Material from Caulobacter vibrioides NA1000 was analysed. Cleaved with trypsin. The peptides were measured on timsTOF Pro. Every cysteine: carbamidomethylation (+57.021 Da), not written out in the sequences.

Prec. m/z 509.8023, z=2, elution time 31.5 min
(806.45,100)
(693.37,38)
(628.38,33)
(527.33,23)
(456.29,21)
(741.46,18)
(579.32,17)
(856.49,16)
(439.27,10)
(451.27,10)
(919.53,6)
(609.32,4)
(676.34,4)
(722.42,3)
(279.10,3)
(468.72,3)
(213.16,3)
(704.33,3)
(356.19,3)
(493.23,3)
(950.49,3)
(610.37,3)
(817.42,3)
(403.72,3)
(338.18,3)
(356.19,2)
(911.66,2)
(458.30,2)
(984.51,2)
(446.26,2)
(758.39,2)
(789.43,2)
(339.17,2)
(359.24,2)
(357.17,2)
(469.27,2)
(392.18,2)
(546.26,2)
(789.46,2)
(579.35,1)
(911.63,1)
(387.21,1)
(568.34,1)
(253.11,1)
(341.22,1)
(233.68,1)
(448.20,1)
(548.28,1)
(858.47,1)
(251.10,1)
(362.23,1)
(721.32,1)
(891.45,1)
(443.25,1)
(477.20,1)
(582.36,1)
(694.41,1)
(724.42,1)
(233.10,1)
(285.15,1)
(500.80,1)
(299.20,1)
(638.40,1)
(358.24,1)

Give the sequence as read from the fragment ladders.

Charge 2+ and m/z 509.8023 put the neutral mass of the precursor at 1017.590 Da.

Here is the y series, read from the C-terminus and starting from water plus a proton (19.018):
y2 338.18: +319.16 = a gap that could be R + Y
y3 451.27: +113.09 = L/I
y4 579.32: +128.05 = Q
y5 693.37: +114.05 = N
y6 806.45: +113.08 = L/I
y7 919.53: +113.08 = L/I
MH+ minus the last y ion: 99.07 = V

b-ion ladder, read starting at the N-terminus, from a single proton (1.007):
b2 213.16: +212.15 = a gap that could be L/I + V
b? 568.34: +355.18 = residues not identified by this step
Spacing between the final b ion and MH+ minus water: 432.25 = residues not identified by this step

The steps fix VLLNQL(319.16 Da), where a mass stands for residues that they leave open. Leu and Ile weigh the same, so both are written L.

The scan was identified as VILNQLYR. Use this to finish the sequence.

319.16: YR, 319.164 by calculation
The whole peptide comes to 1017.597 Da, against 1017.590 measured.

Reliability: almost certain
Interpreted peaks: y6 (806.45), y5 (693.37), y4 (579.32), y3 (451.27), y7 (919.53), y5-NH3 (676.34), b2 (213.16), y6 2+ (403.72), y2 (338.18), internal LNQ (356.19), y6-NH3 (789.43), internal ILNQ (469.27), b5 (568.34), internal ILN (341.22), precursor-H2O 2+ (500.80)